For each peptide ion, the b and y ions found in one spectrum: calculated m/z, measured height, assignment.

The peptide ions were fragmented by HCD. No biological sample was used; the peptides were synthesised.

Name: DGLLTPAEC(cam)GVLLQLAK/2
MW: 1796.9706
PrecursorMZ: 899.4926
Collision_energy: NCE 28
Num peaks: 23
147.113 3 y1
173.056 1 b2
218.150 4 y2
286.140 56 b3
331.234 5 y3
399.224 22 b4
459.293 7 y4
500.271 43 b5
572.377 5 y5
649.860 76 y12 2+
668.361 1 b7
685.461 8 y6
700.384 35 y13 2+
756.926 2 y14 2+
784.529 1 y7
797.404 2 b8
841.551 7 y8
957.435 1 b9
1001.581 10 y9
1130.624 6 y10
1201.661 5 y11
1298.714 100 y12
1399.761 14 y13

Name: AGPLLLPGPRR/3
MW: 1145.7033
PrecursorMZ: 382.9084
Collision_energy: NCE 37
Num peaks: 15
129.066 7 b2
175.119 28 y1
214.640 2 y3 2+
226.119 3 b3
243.151 3 y4 2+
291.677 100 y5 2+
348.219 32 y6 2+
404.761 31 y7 2+
428.273 3 y3
461.303 42 y8 2+
485.294 7 y4
509.830 2 y9 2+
582.347 59 y5
695.431 8 y6
808.515 3 y7

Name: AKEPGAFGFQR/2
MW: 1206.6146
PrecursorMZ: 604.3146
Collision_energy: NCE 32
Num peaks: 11
175.119 2 y1
200.139 21 b2
329.182 29 b3
440.227 15 y8 2+
507.267 10 y4
568.796 2 y10 2+
654.336 9 y5
725.373 3 y6
782.394 9 y7
879.447 100 y8
1008.490 21 y9

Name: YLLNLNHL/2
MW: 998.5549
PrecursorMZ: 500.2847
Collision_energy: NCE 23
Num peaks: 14
132.102 1 y1
269.161 4 y2
277.155 52 b2
362.211 4 y6 2+
383.204 7 y3
390.239 5 b3
418.753 3 y7 2+
434.737 1 b7 2+
496.288 8 y4
504.282 3 b4
610.331 31 y5
617.366 1 b5
723.415 100 y6
836.499 12 y7

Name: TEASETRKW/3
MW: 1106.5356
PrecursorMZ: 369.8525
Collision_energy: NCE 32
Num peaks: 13
205.097 16 y1
231.098 18 b2
295.674 14 y4 2+
333.192 11 y2
360.195 8 y5 2+
403.711 66 y6 2+
439.230 33 y7 2+
489.293 16 y3
503.751 3 y8 2+
590.341 100 y4
719.383 62 y5
806.416 85 y6
877.453 7 y7